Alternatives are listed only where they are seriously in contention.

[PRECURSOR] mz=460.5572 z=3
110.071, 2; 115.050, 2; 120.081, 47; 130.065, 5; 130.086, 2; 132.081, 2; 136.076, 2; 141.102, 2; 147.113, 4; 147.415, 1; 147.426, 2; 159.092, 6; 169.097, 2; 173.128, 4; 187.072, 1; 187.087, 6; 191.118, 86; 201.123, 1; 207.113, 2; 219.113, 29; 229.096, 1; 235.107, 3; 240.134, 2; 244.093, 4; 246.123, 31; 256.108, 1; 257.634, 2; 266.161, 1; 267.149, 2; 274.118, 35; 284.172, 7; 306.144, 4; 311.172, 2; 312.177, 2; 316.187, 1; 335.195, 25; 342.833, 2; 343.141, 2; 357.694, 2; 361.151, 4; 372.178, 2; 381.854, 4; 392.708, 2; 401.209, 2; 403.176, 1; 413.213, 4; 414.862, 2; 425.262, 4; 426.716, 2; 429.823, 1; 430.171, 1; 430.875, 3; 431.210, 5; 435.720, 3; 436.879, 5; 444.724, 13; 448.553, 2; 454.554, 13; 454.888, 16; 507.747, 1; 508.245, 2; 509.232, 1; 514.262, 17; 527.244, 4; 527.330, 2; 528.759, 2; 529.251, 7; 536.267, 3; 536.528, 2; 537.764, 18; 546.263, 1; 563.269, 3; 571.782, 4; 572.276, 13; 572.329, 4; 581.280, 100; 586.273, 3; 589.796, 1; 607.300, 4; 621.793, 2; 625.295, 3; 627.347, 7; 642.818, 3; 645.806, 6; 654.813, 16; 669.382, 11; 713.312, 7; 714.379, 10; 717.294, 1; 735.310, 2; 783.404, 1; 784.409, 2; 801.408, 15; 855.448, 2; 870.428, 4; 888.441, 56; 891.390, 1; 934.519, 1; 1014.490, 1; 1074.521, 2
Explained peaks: 147.113 = y1 | 284.172 = y2 | 413.213 = y3 | 207.113 = y3^2+ | 514.262 = y4 | 257.634 = y4^2+ | 627.347 = y5 | 714.379 = y6 | 357.694 = y6^2+ | 801.408 = y7 | 401.209 = y7^2+ | 888.441 = y8 | 444.724 = y8^2+ | 1074.521 = y9 | 537.764 = y9^2+ | 581.280 = y10^2+ | 654.813 = y11^2+ | 436.879 = y11^3+ | 219.113 = b2 | 306.144 = b3 | 130.086 = y1-17 | 266.161 = y2-18 | 783.404 = y7-18 | 870.428 = y8-18 | 435.720 = y8-18^2+ | 528.759 = y9-18^2+ | 529.251 = y9-17^2+ | 572.276 = y10-18^2+ | 645.806 = y11-18^2+ | 735.310 = b7-18 | 191.118 = a2 | 454.554 = p-18^3+ | 173.128 = int. SL-28 | 201.123 = int. SL | 235.107 = int. FS | 246.123 = int. SW-28 | 256.108 = int. SW-18 | 274.118 = int. SW | 343.141 = int. SWS-18 | 361.151 = int. SWS | 431.210 = int. SLTE | 110.071 = immonium H | 120.081 = immonium F | 159.092 = immonium W | 454.888 = p-18^3+ iso1
Possible sequences:
1. AFSWSSSLTEHK (confidence 99%)
PTMs: none
Elemental formula: C62H90N16O20
Error: -1.4 ppm
Explained intensity: 79%
Backbone bonds with an ion: 11 of 11

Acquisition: Recorded for this sample: run type: standard. Peptide fragmentation: HCD. These are synthetic peptides, not a digest.